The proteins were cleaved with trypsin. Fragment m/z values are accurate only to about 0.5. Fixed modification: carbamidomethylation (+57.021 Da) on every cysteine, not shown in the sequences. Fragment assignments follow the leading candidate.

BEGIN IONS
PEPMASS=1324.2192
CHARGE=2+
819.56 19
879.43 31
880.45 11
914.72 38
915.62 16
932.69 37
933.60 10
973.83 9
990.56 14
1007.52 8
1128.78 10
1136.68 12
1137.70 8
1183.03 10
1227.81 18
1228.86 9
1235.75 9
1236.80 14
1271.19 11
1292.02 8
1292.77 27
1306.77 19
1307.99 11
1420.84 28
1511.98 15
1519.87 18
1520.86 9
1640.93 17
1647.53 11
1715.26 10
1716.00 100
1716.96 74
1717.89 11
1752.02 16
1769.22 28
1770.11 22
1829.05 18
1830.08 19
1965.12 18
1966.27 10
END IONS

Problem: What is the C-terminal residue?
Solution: It is lysine (K).

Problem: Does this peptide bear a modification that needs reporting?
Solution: Yes, the peptide has a heavy SILAC label on K8 and a heavy SILAC label on K24.

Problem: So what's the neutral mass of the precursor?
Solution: 2646.424 Da; that is (m/z − 1.00728) times 2.

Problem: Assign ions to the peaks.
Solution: 879.43 y(7), 1007.52 y(8), 1136.68 y(9), 1235.75 y(10), 1306.77 y(11), 1420.84 y(12), 1519.87 y(13), 1716.00 y(15), 1829.05 y(16), 1965.12 y(17), 1183.03 y(21)++, 819.56 b(8), 932.69 b(9), 1128.78 b(11), 1227.81 b(12), 1511.98 b(15), 1640.93 b(16), 1769.22 b(17), 990.56 y(8)-NH3, 914.72 b(9)-H2O, 1752.02 b(17)-NH3, 880.45 y(7) 13C, 933.60 b(9) 13C, 1137.70 y(9) 13C, 1228.86 b(12) 13C, 1520.86 y(13) 13C, 1716.96 y(15) 13C, 1770.11 b(17) 13C, 1830.08 y(16) 13C, 1966.27 y(17) 13C

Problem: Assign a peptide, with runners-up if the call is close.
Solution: LGLGNIDK[Label:13C(6)15N(2)]LPVVNAVEQPEAYYTK[Label:13C(6)15N(2)]
How sure: very high

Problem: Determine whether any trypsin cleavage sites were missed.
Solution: No, none.

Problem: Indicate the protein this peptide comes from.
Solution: Phosphopentomutase (deoB, A6QDC3), residues 52 to 75.

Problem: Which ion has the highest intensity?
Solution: m/z 1716.00 represents y(15), namely the last 15 residues (PVVNAVEQPEAYYTK), charge 1+.